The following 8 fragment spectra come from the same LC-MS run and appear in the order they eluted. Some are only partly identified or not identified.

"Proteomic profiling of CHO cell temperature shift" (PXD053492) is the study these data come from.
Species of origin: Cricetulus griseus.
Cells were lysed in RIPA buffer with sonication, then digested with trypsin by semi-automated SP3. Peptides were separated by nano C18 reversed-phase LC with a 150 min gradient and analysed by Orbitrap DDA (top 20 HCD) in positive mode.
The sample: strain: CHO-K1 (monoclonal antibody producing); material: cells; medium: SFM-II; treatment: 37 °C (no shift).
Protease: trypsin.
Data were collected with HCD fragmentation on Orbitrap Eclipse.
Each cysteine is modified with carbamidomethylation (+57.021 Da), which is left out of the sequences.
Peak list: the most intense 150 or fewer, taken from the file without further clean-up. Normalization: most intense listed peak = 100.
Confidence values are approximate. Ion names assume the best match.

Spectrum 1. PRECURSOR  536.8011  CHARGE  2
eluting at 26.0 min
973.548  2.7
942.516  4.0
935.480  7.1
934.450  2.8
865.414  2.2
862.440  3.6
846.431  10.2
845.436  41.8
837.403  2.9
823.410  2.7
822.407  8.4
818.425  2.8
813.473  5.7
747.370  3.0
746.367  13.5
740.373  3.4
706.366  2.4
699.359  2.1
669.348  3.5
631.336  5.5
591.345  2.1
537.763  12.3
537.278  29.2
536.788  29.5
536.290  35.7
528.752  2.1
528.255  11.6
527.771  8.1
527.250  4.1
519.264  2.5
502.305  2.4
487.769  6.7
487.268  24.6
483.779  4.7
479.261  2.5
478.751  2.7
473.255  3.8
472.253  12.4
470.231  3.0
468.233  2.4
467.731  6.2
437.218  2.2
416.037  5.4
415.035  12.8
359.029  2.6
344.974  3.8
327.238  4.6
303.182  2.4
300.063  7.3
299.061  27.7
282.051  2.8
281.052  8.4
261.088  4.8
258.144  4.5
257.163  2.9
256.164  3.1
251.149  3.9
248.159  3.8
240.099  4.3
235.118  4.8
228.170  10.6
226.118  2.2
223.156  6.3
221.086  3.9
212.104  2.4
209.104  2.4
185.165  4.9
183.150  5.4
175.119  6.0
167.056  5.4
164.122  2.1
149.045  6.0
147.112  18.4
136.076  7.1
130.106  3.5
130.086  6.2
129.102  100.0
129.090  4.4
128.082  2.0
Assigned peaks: y1 147.112 | y4 502.305 | y5 631.336 | y6 746.367 | y7 845.436 | y8^2 487.268 | b2 228.170 | b3 327.238 | y1-H2O 129.102 | y1-NH3 130.086 | y2-NH3 258.144 | y8-NH3^2 478.751 | y1-H2O M+1 130.106 | y8^2 M+1 487.769 | y6 M+1 747.370
Interpretation: VKVDENLQK (highly likely, 95%)
Matched intensity: 38%
Residues the ladder does not order: N6-Q8

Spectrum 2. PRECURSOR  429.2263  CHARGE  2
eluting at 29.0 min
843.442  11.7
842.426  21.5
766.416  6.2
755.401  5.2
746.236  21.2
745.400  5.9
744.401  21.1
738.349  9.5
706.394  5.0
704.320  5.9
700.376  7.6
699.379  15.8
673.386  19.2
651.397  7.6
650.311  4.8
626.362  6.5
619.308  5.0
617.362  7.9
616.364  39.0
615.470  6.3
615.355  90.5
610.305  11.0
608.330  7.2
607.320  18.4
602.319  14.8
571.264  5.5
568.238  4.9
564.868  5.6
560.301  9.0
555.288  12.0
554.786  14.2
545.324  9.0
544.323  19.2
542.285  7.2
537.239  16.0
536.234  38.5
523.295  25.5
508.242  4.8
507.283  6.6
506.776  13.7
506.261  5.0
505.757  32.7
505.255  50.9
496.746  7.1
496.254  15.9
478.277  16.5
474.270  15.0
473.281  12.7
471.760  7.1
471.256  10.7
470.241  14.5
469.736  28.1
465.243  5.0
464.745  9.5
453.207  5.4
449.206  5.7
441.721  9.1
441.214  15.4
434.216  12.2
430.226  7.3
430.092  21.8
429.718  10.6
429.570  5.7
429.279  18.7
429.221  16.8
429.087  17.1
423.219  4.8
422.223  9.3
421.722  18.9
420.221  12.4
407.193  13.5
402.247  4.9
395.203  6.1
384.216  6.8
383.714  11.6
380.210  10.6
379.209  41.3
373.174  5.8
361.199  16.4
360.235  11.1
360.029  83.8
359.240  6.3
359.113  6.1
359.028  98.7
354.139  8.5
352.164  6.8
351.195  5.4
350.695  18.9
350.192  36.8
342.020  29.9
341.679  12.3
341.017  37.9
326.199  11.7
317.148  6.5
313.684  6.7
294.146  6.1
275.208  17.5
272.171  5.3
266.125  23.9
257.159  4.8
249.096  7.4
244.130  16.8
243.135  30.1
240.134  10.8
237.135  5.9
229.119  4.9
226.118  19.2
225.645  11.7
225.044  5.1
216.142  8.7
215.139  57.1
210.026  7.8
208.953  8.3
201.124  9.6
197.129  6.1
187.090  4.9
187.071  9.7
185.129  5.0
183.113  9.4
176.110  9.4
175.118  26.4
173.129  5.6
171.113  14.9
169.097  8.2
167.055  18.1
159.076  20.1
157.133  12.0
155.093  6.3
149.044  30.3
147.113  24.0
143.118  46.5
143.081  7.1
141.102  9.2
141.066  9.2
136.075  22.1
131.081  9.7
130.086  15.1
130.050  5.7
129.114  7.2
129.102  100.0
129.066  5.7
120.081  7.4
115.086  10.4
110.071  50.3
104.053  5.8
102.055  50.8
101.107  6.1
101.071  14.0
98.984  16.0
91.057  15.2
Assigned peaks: y1 175.118 | y3 359.240 | y4 474.270 | y5 602.319 | y6 699.379 | y6^2 350.192 | b2 159.076 | y6-NH3^2 341.679 | b2-H2O 141.066 | a2 131.081 | prec-H2O^2 420.221 | Imm-Q 101.071 | Imm-R 129.114 | y6^2 M+1 350.695 | y6^2 M+2 351.195
Interpretation: GTPQDLAR (more likely than not, 70%)
Likely also present: LEAAAQVR (2+, m/z 429.24): b2 243.135 | y3 402.247 | y4 473.281 | y5 544.323 | y6 615.355 | y7 744.401

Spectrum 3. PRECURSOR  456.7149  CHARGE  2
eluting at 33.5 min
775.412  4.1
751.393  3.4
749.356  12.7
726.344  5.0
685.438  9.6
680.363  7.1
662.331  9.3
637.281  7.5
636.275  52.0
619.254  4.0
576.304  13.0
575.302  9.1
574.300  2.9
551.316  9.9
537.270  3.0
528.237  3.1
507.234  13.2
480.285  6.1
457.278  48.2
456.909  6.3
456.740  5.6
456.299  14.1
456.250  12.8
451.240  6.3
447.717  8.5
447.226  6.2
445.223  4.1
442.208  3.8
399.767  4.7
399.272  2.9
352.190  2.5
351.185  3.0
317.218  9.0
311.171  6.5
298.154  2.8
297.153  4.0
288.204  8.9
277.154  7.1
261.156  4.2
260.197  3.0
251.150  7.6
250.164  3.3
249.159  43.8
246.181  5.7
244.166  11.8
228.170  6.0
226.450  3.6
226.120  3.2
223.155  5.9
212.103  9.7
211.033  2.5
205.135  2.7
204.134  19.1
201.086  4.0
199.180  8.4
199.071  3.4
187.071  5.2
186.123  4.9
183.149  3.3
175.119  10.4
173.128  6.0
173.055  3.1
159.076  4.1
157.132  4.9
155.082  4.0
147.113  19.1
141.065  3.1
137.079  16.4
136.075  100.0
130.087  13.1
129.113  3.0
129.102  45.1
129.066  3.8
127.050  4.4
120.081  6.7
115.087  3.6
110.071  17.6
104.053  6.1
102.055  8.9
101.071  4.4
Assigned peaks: y1 175.119 | y4 507.234 | y5 636.275 | y6 749.356 | b2 277.154 | y5-NH3 619.254 | a2 249.159 | Imm-E 102.055 | Imm-M 104.053 | Imm-R 129.113 | Imm-Y 136.075 | Imm-Y M+1 137.079 | a2 M+1 250.164 | y5 M+1 637.281
Interpretation: YIENMSR (about even, 55%)

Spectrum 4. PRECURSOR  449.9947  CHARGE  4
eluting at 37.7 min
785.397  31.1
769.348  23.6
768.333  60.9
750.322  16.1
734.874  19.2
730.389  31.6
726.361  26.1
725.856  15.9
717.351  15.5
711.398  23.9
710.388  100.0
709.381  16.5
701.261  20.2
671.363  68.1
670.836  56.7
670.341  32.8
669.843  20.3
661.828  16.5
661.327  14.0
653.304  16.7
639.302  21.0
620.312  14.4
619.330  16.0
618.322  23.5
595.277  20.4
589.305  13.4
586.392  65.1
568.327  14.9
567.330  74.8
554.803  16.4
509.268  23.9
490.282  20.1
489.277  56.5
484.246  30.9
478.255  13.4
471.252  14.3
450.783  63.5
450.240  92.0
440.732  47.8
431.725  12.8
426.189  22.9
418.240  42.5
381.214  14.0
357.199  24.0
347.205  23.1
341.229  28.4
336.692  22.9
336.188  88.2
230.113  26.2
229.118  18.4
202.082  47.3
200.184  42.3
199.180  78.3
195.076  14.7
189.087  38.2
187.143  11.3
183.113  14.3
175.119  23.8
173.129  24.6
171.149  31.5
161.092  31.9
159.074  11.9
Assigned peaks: nothing assigned
Interpretation: unidentified
Seems to contain ions of: RLAPEYEAAATR (3+, m/z 449.90): y1 175.119 | b3 341.229 | y3 347.205 | y4 418.240 | y5 489.277 | y6 618.322 | b6 730.389

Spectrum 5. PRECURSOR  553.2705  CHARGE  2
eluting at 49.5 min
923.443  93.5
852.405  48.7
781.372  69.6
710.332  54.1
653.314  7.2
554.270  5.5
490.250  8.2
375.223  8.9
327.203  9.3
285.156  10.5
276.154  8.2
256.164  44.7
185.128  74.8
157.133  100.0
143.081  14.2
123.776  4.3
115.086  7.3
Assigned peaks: y2 276.154 | b2 185.128 | a2 157.133
Interpretation: ALEESTAQEK (less likely, 25%)

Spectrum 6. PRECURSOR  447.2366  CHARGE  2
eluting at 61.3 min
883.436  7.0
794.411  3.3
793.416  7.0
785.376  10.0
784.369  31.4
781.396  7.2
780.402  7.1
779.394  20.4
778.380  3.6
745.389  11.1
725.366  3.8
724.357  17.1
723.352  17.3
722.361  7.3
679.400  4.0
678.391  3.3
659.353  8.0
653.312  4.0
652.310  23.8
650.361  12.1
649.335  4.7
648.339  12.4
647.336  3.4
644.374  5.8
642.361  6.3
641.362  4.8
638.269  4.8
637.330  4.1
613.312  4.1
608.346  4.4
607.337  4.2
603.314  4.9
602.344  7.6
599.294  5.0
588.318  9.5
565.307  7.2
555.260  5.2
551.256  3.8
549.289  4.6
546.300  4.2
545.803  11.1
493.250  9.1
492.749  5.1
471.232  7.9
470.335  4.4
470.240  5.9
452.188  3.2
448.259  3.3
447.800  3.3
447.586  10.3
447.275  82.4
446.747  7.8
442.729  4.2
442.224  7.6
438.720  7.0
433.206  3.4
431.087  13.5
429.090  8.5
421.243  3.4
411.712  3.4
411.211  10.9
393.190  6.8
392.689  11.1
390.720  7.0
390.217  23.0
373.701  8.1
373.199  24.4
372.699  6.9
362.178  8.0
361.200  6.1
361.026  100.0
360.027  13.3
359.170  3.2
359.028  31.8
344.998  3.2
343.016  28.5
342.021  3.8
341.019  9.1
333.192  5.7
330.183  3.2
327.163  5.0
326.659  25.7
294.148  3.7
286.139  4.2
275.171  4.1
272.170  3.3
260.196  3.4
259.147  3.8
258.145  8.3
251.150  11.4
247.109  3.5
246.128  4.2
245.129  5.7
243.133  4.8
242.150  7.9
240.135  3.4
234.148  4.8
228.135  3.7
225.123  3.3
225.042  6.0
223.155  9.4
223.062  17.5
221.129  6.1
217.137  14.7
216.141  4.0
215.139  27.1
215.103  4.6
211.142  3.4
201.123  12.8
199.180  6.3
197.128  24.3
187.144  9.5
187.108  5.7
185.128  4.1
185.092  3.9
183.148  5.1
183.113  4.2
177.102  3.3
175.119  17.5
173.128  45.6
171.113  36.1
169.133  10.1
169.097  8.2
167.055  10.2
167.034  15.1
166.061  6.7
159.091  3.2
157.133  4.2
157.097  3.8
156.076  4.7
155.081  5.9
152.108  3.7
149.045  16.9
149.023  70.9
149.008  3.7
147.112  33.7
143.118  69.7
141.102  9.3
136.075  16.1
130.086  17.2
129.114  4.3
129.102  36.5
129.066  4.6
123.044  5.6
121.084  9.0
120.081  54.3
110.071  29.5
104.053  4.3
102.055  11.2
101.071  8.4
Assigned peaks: nothing assigned
Interpretation: unassigned

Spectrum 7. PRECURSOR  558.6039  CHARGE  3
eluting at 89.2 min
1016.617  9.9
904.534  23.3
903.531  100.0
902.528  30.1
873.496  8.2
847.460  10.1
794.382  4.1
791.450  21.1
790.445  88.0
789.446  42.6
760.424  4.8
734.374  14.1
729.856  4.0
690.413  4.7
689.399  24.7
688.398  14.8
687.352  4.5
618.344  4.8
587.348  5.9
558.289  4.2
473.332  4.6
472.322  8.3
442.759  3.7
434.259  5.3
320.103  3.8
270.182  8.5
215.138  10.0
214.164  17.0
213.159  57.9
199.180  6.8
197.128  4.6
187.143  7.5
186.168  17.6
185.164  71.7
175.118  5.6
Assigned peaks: nothing assigned
Interpretation: no reliable match
Seems to contain ions of: VLITTDLLAR (2+, m/z 557.84): y1 175.118 | b2 213.159 | y4 472.322 | y5 587.348 | y6 688.398 | y7 789.446 | y8 902.528

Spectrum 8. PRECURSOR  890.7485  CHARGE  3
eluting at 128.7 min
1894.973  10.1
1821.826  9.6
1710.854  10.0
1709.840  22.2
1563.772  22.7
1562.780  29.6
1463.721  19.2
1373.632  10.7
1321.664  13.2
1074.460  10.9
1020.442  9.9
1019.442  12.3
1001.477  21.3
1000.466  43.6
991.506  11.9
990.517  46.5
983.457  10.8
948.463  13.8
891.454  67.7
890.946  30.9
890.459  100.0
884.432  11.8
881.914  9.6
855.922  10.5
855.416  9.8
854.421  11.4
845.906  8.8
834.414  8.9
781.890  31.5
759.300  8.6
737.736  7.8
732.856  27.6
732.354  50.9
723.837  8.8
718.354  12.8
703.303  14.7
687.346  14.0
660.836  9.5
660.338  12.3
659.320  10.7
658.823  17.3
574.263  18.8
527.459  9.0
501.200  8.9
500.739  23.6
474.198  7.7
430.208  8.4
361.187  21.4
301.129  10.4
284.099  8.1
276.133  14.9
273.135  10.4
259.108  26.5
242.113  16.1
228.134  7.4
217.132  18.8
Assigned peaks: nothing assigned
Interpretation: no confident match